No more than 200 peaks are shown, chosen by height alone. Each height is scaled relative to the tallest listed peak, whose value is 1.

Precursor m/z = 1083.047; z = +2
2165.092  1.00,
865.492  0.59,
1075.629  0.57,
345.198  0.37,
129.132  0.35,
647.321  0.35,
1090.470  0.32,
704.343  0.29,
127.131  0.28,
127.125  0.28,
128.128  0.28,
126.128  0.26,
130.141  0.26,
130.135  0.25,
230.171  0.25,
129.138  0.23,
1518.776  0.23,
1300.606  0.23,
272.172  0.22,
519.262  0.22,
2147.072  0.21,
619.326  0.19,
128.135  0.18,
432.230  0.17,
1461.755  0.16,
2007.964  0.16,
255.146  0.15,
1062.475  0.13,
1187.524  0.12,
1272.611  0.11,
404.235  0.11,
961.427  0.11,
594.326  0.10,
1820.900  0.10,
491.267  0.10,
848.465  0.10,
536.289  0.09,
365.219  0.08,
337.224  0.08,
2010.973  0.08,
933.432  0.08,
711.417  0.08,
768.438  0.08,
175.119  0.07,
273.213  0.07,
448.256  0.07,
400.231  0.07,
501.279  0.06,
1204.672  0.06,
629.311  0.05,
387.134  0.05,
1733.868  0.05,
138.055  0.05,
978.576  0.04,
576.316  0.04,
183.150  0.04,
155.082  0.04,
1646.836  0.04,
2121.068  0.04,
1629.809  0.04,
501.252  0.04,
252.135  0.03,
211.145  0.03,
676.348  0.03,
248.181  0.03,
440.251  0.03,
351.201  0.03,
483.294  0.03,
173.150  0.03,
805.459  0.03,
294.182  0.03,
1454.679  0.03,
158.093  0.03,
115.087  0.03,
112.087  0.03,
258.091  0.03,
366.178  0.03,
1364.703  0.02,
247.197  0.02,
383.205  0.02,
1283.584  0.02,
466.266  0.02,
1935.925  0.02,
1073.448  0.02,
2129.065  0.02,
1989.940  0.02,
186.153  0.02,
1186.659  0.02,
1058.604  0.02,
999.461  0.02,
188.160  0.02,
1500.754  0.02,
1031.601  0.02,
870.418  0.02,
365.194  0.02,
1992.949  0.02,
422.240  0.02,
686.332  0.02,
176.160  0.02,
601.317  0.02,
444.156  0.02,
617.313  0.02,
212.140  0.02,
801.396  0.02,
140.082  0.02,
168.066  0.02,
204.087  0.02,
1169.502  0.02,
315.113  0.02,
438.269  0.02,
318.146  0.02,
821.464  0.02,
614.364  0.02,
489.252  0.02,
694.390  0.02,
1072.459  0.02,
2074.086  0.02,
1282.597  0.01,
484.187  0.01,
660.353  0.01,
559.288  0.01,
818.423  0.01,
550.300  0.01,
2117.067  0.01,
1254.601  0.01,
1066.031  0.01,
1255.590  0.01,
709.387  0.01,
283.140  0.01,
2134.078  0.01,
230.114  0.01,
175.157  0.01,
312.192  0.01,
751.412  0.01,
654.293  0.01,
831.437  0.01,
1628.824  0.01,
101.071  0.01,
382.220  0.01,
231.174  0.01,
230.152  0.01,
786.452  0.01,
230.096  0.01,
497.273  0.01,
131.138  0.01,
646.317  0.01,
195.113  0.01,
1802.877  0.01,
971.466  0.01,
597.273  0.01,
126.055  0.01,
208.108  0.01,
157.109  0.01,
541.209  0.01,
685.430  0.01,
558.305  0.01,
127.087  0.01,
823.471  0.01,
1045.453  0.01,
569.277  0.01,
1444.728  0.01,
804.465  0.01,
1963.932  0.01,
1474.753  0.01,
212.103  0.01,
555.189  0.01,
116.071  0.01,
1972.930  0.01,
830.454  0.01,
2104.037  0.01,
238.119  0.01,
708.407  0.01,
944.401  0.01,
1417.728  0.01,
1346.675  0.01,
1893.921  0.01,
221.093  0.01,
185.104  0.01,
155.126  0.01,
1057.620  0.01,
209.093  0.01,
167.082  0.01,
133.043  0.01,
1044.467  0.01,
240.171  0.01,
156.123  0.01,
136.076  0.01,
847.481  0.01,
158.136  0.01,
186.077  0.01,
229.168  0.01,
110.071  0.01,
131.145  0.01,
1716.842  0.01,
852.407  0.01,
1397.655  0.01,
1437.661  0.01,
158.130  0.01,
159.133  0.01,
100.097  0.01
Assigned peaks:
| m/z | ion |
|---|---|
| 175.12 | y1 +R |
| 272.17 | y2 +P |
| 400.23 | y3 +Q |
| 501.28 | y4 +T |
| 614.36 | y5 +L |
| 711.42 | y6 +P |
| 768.44 | y7 +G |
| 865.49 | y8 +P |
| 978.58 | y9 +L |
| 1075.63 | y10 +P |
| 1204.67 | y11 +E |
| 1364.70 | y12 +C(cam) |
| 1461.76 | y13 +P |
| 1518.78 | y14 +G |
| 1646.84 | y15 +Q |
| 1733.87 | y16 +S |
| 1820.90 | y17 +S |
| 345.20 | b1 +(tmt)-D |
| 432.23 | b2 +S |
| 519.26 | b3 +S |
| 647.32 | b4 +Q |
| 704.34 | b5 +G |
| 801.40 | b6 +P |
| 961.43 | b7 +C(cam) |
| 1090.47 | b8 +E |
| 1187.52 | b9 +P |
| 1300.61 | b10 +L |
| 1397.66 | b11 +P |
| 1454.68 | b12 +G |
| 1893.92 | b16 |
| 157.11 | y1-H2O |
| 158.09 | y1-NH3 |
| 255.15 | y2-NH3 |
| 382.22 | y3-H2O |
| 383.21 | y3-NH3 |
| 694.39 | y6-NH3 |
| 751.41 | y7-NH3 |
| 847.48 | y8-H2O |
| 848.47 | y8-NH3 |
| 1057.62 | y10-H2O |
| 1058.60 | y10-NH3 |
| 1186.66 | y11-H2O |
| 594.33 | y11-NH3 2+ |
| 1444.73 | y13-NH3 |
| 1500.75 | y14-H2O |
| 1628.82 | y15-H2O |
| 1629.81 | y15-NH3 |
| 1716.84 | y16-NH3 |
| 1802.88 | y17-H2O |
| 501.25 | b3-H2O |
| 629.31 | b4-H2O |
| 686.33 | b5-H2O |
| 944.40 | b7-NH3 |
| 1072.46 | b8-H2O |
| 1073.45 | b8-NH3 |
| 1169.50 | b9-H2O |
| 1282.60 | b10-H2O |
| 1283.58 | b10-NH3 |
| 1437.66 | b12-NH3 |
| 404.24 | a2 |
| 491.27 | a3 |
| 619.33 | a4 |
| 676.35 | a5 |
| 933.43 | a7 |
| 1062.48 | a8 |
| 1272.61 | a10 |
| 2165.09 | parent |
| 127.09 | GP-CO internal |
| 155.08 | GP internal |
| 183.15 | PL-CO internal |
| 211.15 | PL internal |
| 212.10 | TQ-H2O internal |
| 230.10 | PC(cam)-CO internal |
| 230.11 | TQ internal |
| 252.14 | PGP internal |
| 258.09 | PC(cam) internal |
| 283.14 | QGP internal |
| 294.18 | PLT-H2O internal |
| 312.19 | PLT internal |
| 315.11 | GPC(cam) internal |
| 365.22 | PLPG internal |
| 387.13 | PC(cam)E internal |
| 440.25 | PLTQ internal |
| 444.16 | GPC(cam)E internal |
| 466.27 | PGPLT internal |
| 484.19 | PC(cam)EP internal |
| 597.27 | PC(cam)EPL internal |
| 101.07 | Imm-Q |
| 112.09 | Imm-R-NH3 |
| 133.04 | Imm-C(cam) |
| 230.17 | intact tag |
| 126.13 | tag reporter |
| 127.13 | tag reporter |
| 127.13 | tag reporter |
| 128.13 | tag reporter |
| 128.14 | tag reporter |
| 129.13 | tag reporter |
| 129.14 | tag reporter |
| 130.14 | tag reporter |
| 130.14 | tag reporter |
| 131.14 | tag reporter |
| 131.15 | tag reporter |
| 231.17 | intact tag M+1 |
Best candidate: (tmt)-DSSQGPC(cam)EPLPGPLTQPR
Probability: 0.99
Close rivals: none in contention
Explained intensity: 84%; Bond coverage: 17 of 17; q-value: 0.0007; Species: Homo sapiens; Observed mass: 2164.079 Da; Order not shown by the fragments: none

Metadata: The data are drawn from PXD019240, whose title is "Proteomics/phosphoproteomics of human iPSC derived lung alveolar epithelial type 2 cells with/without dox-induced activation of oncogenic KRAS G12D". The sample derives from Homo sapiens. Protease used: trypsin. The spectra were recorded on Q Exactive HF-X. Multiply charged fragments may be listed at their singly charged m/z, since the data were charge-deconvoluted.